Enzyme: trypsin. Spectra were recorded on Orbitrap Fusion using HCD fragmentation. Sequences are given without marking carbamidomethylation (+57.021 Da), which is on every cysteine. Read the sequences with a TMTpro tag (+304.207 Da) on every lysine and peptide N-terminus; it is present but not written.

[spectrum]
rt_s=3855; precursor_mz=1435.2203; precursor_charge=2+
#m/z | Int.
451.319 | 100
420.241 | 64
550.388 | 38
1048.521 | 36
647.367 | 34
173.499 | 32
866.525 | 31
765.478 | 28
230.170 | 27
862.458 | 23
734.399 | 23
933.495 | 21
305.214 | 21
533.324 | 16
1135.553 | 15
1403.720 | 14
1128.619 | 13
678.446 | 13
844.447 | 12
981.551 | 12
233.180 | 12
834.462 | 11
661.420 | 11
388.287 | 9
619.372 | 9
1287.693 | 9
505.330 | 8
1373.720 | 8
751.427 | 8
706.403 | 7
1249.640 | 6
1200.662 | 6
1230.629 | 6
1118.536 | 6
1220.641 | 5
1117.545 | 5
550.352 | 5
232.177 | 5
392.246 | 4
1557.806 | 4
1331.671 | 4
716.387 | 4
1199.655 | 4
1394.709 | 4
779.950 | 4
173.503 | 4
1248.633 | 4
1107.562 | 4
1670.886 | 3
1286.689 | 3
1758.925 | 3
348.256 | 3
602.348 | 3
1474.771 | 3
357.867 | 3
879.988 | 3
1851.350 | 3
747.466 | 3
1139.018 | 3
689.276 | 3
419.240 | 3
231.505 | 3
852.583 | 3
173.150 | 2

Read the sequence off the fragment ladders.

Charge 2+ and m/z 1435.2203 put the neutral mass of the precursor at 2868.426 Da.

y-ion ladder, read starting at the C-terminus, from H2O plus a proton (19.018):
y1 451.319: +432.301 = K(+304.21)
y2 550.388: +99.069 = V
y3 678.446: +128.058 = Q
y4 765.478: +87.032 = S
y5 866.525: +101.047 = T
y6 981.551: +115.026 = D
y7 1128.619: +147.068 = F
y8 1199.655: +71.036 = A
y9 1286.689: +87.034 = S
y10 1373.720: +87.031 = S
y11 1474.771: +101.051 = T
Last y -> MH+ (whole peptide): 1394.66 = unidentified residues

b ions read from the N-terminal end; the starting point is a proton (1.007):
b1 420.241: +419.234 = D with the terminal +304.21
b2 533.324: +113.083 = L/I
b3 647.367: +114.043 = N
b4 734.399: +87.032 = S
b5 862.458: +128.059 = Q
b6 933.495: +71.037 = A
b7 1048.521: +115.026 = D
b8 1135.553: +87.032 = S
b9 1248.633: +113.080 = L/I

Between the cleavages of b 1248.633 and y 1474.771, by the precursor mass: 147.04 = M(+15.99)

The matched peptide is DLNSQADSLM[Oxidation]TSSAFDTSQVK, calculated mass 2868.431 Da. Note that the steps do not separate L from I.

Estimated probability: 0.99
Identified fragments: 451.319 [y1], 550.388 [y2], 678.446 [y3], 765.478 [y4], 866.525 [y5], 981.551 [y6], 1128.619 [y7], 1199.655 [y8], 1286.689 [y9], 1373.720 [y10], 1474.771 [y11], 420.241 [b1], 533.324 [b2], 647.367 [b3], 734.399 [b4], 862.458 [b5], 933.495 [b6], 1048.521 [b7], 1135.553 [b8], 1248.633 [b9], 661.420 [y3-NH3], 747.466 [y4-H2O], 1557.806 [y12-CH4SO], 1670.886 [y13-CH4SO], 716.387 [b4-H2O], 844.447 [b5-H2O], 1117.545 [b8-H2O], 1118.536 [b8-NH3], 1230.629 [b9-H2O], 1331.671 [b10-CH4SO], 392.246 [a1], 505.330 [a2], 619.372 [a3], 706.403 [a4], 834.462 [a5], 1107.562 [a8], 1220.641 [a9], 305.214 [cleaved tag], 1200.662 [y8 13C]